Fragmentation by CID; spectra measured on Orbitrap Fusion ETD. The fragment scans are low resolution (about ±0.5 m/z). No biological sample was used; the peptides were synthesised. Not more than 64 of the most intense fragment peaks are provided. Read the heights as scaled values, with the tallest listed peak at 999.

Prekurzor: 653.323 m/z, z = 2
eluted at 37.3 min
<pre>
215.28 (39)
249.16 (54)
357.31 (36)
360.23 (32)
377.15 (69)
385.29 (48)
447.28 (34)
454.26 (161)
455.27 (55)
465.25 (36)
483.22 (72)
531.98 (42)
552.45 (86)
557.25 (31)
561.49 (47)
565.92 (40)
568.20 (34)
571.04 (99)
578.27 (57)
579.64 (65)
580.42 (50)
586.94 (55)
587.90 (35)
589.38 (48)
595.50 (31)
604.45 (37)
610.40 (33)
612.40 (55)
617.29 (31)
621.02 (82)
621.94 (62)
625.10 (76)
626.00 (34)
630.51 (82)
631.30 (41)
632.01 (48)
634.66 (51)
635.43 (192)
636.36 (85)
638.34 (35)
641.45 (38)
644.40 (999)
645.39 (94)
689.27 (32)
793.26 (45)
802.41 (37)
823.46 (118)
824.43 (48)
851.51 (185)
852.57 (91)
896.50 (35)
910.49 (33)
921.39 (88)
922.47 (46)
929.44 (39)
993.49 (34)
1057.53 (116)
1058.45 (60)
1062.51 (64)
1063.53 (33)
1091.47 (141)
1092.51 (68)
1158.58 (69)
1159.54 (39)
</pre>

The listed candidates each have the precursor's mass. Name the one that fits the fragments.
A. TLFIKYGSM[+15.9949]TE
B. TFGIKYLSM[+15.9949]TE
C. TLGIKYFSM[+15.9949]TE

TLGIKYFSM[+15.9949]TE, option C. The b and y ion matches total 10 for A, 8 for B and 14 for C.

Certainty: very high
Identified fragments: y2 (249.16); a4 (357.31); b4 (385.29); y4-H2O (465.25); y4 (483.22); precursor-H2O++ (644.40); y6 (793.26); b7 (823.46); b7 13C (824.43); b8 (910.49); y7 (921.39); y7 13C (922.47); b9 (1057.53); b9 13C (1058.45); y9 (1091.47); y9 13C (1092.51); b10 (1158.58); b10 13C (1159.54)